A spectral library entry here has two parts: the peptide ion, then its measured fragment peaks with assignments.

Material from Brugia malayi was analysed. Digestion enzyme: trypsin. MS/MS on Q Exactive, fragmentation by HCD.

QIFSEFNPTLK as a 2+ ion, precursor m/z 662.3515
101.071	52	a1
102.055	35	immonium E
103.055	57	?
120.081	999	immonium F
129.066	285	?
129.102	121	y1-18
130.086	85	y1-17
136.076	49	?
141.066	25	?
147.113	135	y1
152.107	44	?
169.133	107	?
171.113	62	internal PT-28
173.128	21	?
181.097	144	internal PT-18
187.108	20	?
187.144	24	?
189.087	41	internal SE-28
195.076	38	?
196.144	411	?
197.128	318	?
199.071	66	internal SE-18
199.108	69	internal PT
207.113	71	internal FS-28
212.103	31	internal NP
214.155	447	a2
217.082	68	internal SE
217.097	125	internal FS-18
224.139	158	b2-18
225.123	43	b2-17
231.113	34	?
233.165	22	?
235.108	55	internal FS
242.150	111	b2
242.186	20	y2-18
249.123	23	?
259.107	22	?
260.197	110	y2
262.118	72	internal FN
278.113	19	?
294.181	46	?
295.140	38	?
346.139	58	internal FSE-18
361.244	41	y3
364.149	38	internal FSE
371.207	54	b3-18
371.229	39	?
372.191	48	b3-17
389.218	25	b3
440.286	61	y4-18
441.213	31	?
458.297	278	y4
459.223	29	b4-17
541.779	23	y9(2+)
570.255	27	?
572.340	78	y5
587.282	51	b5-18
653.345	368	precursor-18(2+)
719.408	166	y6
734.349	21	b6-18
848.388	40	b7-18
848.450	84	y7
935.483	199	y8
1082.551	260	y9
Match confidence: 99%